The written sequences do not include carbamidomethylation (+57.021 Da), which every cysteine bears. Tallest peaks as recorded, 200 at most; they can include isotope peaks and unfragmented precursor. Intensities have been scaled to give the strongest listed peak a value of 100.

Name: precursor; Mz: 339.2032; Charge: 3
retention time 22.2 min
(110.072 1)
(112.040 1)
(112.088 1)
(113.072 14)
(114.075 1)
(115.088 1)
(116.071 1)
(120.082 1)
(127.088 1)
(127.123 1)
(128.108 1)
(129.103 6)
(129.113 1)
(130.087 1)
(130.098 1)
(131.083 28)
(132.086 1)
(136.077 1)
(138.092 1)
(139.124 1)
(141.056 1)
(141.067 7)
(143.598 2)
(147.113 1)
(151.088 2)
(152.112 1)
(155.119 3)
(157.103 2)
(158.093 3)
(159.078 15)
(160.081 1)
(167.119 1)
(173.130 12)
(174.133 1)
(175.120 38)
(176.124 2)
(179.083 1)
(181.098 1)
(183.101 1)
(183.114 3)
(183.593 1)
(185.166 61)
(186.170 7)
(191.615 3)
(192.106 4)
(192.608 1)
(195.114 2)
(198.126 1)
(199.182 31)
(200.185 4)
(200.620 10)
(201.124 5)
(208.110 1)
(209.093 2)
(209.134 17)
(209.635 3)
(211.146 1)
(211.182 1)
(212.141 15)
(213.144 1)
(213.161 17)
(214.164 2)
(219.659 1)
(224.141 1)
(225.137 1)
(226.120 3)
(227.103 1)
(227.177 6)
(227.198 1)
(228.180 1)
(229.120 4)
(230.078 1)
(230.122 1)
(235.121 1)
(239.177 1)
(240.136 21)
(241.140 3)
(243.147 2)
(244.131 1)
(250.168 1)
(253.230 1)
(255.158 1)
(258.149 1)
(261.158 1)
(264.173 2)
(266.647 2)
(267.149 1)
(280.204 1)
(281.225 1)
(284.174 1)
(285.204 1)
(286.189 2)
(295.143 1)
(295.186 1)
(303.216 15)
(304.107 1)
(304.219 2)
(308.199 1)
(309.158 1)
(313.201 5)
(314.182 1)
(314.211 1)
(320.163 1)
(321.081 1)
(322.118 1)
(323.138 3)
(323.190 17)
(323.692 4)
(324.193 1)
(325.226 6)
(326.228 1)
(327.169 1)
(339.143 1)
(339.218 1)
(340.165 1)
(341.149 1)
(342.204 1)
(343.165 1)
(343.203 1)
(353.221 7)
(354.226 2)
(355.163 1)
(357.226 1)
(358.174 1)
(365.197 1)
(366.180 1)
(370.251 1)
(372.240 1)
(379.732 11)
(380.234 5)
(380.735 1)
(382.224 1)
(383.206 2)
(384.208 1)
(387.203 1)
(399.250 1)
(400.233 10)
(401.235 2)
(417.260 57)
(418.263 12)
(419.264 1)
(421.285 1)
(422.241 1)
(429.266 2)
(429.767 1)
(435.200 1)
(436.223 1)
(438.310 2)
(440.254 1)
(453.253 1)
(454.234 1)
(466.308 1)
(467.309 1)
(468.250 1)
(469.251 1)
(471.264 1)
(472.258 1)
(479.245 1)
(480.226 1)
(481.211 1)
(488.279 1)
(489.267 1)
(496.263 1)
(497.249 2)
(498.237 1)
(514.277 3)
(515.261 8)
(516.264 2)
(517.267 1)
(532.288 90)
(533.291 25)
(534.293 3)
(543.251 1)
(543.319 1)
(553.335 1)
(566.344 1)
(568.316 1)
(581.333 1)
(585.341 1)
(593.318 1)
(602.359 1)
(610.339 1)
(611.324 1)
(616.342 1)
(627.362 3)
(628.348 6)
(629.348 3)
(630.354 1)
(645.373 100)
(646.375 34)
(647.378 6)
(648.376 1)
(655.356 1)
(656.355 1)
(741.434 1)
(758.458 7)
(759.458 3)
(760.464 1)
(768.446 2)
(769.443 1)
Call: GTVIIDNKR (0.99)
Modified residues: none | Calculated mass: 1014.5822 Da | Cleavages seen: 7 of 8 | Order not fixed by the main ion series: G1-T2
Interpreted peaks:
| m/z | ion |
|---|---|
| 175.120 | y1 |
| 303.216 | y2 |
| 152.112 | y2 2+ |
| 417.260 | y3 |
| 209.134 | y3 2+ |
| 532.288 | y4 |
| 266.647 | y4 2+ |
| 645.373 | y5 |
| 323.190 | y5 2+ |
| 758.458 | y6 |
| 379.732 | y6 2+ |
| 429.266 | y7 2+ |
| 159.078 | b2 |
| 258.149 | b3 |
| 158.093 | y1-NH3 |
| 285.204 | y2-H2O |
| 286.189 | y2-NH3 |
| 143.598 | y2-NH3 2+ |
| 399.250 | y3-H2O |
| 400.233 | y3-NH3 |
| 200.620 | y3-NH3 2+ |
| 514.277 | y4-H2O |
| 515.261 | y4-NH3 |
| 627.362 | y5-H2O |
| 628.348 | y5-NH3 |
| 314.182 | y5-H2O 2+ |
| 741.434 | y6-NH3 |
| 141.067 | b2-H2O |
| 240.136 | b3-H2O |
| 353.221 | b4-H2O |
| 466.308 | b5-H2O |
| 581.333 | b6-H2O |
| 131.083 | a2 |
| 173.130 | internal TV-CO |
| 183.114 | internal TV-H2O |
| 185.166 | internal VI-CO |
| 199.182 | internal II-CO |
| 201.124 | internal TV |
| 213.161 | internal VI |
| 227.177 | internal II |
| 229.120 | internal ID |
| 230.078 | internal DN |
| 243.147 | internal NK |
| 314.211 | internal TVI |
| 342.204 | internal IID |
| 343.165 | internal IDN |
| 358.174 | internal DNK |
| 112.088 | imm. R-NH3 |
| 129.113 | imm. R |
| 132.086 | a2 isotope |
| 160.081 | b2 isotope |
| 174.133 | internal TV-CO isotope |
| 176.124 | y1 isotope |
| 186.170 | internal VI-CO isotope |
| 200.185 | internal II-CO isotope |
| 209.635 | y3 2+ isotope |
| 214.164 | internal VI isotope |
| 228.180 | internal II isotope |
| 230.122 | internal ID isotope |
| 241.140 | b3-H2O isotope |
| 267.149 | y4 2+ isotope |
| 304.219 | y2 isotope |
| 323.692 | y5 2+ isotope |
| 324.193 | y5 2+ 2nd isotope |
| 354.226 | b4-H2O isotope |
| 380.234 | y6 2+ isotope |
| 380.735 | y6 2+ 2nd isotope |
| 401.235 | y3-NH3 isotope |
| 418.263 | y3 isotope |
| 419.264 | y3 2nd isotope |
| 429.767 | y7 2+ isotope |
| 467.309 | b5-H2O isotope |
| 516.264 | y4-NH3 isotope |
| 517.267 | y4-NH3 2nd isotope |
| 533.291 | y4 isotope |
| 534.293 | y4 2nd isotope |
| 629.348 | y5-NH3 isotope |
| 630.354 | y5-NH3 2nd isotope |
| 646.375 | y5 isotope |
| 647.378 | y5 2nd isotope |
| 648.376 | y5 3rd isotope |
| 759.458 | y6 isotope |
| 760.464 | y6 2nd isotope |

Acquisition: Species of origin: Homo sapiens. Proteolysis was carried out with trypsin. For these spectra the fragmentation method was HCD.